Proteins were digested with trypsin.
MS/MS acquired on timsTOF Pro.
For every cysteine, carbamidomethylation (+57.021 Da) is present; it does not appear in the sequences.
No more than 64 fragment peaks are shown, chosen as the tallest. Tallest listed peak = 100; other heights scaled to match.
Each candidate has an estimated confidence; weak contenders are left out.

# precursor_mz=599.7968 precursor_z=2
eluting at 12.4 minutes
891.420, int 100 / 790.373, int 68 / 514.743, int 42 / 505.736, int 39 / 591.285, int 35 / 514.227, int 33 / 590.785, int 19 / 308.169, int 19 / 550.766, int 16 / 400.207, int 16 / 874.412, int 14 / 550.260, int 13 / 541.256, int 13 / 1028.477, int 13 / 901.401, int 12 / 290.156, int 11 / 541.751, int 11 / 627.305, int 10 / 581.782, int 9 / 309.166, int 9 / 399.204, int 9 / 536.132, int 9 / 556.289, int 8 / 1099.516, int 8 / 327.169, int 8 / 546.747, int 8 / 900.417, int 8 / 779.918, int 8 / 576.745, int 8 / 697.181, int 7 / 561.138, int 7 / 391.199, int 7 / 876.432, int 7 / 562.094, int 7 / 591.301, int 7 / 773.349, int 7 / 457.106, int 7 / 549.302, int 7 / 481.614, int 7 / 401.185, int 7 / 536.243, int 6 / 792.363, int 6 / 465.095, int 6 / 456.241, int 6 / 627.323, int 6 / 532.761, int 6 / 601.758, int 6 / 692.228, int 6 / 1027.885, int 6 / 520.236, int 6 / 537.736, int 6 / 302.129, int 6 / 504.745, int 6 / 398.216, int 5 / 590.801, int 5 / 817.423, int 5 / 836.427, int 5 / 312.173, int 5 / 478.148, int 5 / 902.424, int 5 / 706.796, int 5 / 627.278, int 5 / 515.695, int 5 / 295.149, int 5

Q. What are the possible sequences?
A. VAHTYLDSHR (confident)

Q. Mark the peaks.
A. 312.173 is y2 | 399.204 is y3 | 514.227 is y4 | 790.373 is y6 | 891.420 is y7 | 1028.477 is y8 | 514.743 is y8²⁺ | 1099.516 is y9 | 550.260 is y9²⁺ | 308.169 is b3 | 295.149 is y2-NH3 | 773.349 is y6-NH3 | 505.736 is y8-H2O²⁺ | 541.256 is y9-H2O²⁺ | 541.751 is y9-NH3²⁺ | 290.156 is b3-H2O | 391.199 is b4-H2O | 590.785 is parent-H2O²⁺ | 591.285 is parent-NH3²⁺ | 550.766 is y9²⁺ isotope

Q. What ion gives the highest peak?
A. The annotation at m/z 891.420 is y7, which stands for the last 7 residues (TYLDSHR), charge 1+.

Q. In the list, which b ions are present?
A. b3.

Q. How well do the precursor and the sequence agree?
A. Theoretical m/z = 599.8018, thus error = -8.4 ppm.

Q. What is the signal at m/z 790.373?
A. Ion: y6. m/z: 790.373. Corresponds to the last 6 residues (YLDSHR), charge 1+.